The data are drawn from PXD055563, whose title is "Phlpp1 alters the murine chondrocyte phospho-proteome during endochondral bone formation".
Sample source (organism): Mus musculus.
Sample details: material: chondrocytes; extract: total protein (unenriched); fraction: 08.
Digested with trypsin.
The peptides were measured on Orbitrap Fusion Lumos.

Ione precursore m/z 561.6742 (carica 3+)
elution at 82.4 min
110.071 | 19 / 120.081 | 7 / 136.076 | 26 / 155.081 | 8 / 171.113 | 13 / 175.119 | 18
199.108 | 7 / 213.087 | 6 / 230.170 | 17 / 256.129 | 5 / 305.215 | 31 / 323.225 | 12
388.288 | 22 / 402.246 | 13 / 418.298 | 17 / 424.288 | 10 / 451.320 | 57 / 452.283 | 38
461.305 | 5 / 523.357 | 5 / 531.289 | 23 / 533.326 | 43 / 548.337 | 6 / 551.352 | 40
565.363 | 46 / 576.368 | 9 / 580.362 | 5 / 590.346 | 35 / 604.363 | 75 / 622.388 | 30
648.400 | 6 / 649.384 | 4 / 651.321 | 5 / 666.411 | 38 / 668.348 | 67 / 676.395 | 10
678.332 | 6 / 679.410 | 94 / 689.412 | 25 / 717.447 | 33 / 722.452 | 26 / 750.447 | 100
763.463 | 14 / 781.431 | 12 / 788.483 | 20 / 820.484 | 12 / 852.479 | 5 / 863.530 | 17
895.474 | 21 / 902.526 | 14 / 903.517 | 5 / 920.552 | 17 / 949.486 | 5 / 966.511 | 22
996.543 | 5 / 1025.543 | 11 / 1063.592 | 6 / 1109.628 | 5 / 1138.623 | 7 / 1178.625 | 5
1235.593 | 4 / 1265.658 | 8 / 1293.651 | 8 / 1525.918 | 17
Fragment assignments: b5 = 750.447 | b4 = 679.410 | y1 = 451.320 | y2 = 565.363 | b2 = 551.352 | y3 = 666.411 | b1 = 452.283 | tag ion = 305.215 | b3 = 622.388 | a5 = 722.452 | b6 = 863.530 | b7 = 920.552 | y4 = 763.463 | internal VA = 171.113 | y5 = 820.484 | a1 = 424.288 | internal GP = 155.081 | internal PT = 199.108 | imm. F = 120.081 | y2-NH3 = 548.337 | y3-H2O = 648.400 | a2 = 523.357 | internal GPT = 256.129 | y3-NH3 = 649.384
Possible sequences:
1) (tmtpro)-FVAGALGPTNK(tmtpro) (confident)
Modifications: a TMTpro tag on the N-terminus and a TMTpro tag on K11; Theoretical neutral mass: 1682.0012 Da; Mass error: -0.3 ppm; Intensity explained: 48%; Backbone bonds with an ion: 10 of 10; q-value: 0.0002; Measured neutral mass: 1682.001 Da